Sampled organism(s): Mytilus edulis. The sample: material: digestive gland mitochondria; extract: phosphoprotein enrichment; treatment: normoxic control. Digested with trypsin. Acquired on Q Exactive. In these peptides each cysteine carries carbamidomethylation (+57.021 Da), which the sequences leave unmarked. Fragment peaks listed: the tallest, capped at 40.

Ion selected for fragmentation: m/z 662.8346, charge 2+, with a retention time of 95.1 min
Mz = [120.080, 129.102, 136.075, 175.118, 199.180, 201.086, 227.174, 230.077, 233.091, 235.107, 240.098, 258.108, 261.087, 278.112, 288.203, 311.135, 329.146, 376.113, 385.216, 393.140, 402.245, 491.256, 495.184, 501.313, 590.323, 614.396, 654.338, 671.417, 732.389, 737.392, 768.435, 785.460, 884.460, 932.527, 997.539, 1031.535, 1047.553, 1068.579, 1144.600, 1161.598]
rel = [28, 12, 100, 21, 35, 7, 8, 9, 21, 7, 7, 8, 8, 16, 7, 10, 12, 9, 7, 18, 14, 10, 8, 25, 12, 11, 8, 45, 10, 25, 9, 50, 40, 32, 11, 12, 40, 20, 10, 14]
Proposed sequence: YNDFNGLVNLR - 99%
Elemental formula: C59H89N17O18 | Calculated mass: 1323.6571 Da | Mass error: -1.9 ppm | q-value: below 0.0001 | Source protein: Uncharacterized protein (MEDL_62856, A0A8S3V091) | Protein positions: 93-103 | Species: Mytilus edulis | Residues whose order the peaks leave open: none
Assigned peaks: y1 at 175.118, y2 at 288.203, y3 at 402.245, y4 at 501.313, y5 at 614.396, y6 at 671.417, y7 at 785.460, y8 at 932.527, y9 at 1047.553, y10 at 1161.598, b2 at 278.112, b3 at 393.140, y3-NH3 at 385.216, y7-NH3 at 768.435, b2-NH3 at 261.087, b3-NH3 at 376.113, internal ND at 230.077, immonium F at 120.080, immonium Y at 136.075
Another precursor seems to contribute: QEAIFFVAGTSR, 2+, precursor 663.35. Ions: b2 at 258.108, b3 at 329.146, y5 at 491.256, y6 at 590.323, y7 at 737.392, y8 at 884.460, y9 at 997.539, y10 at 1068.579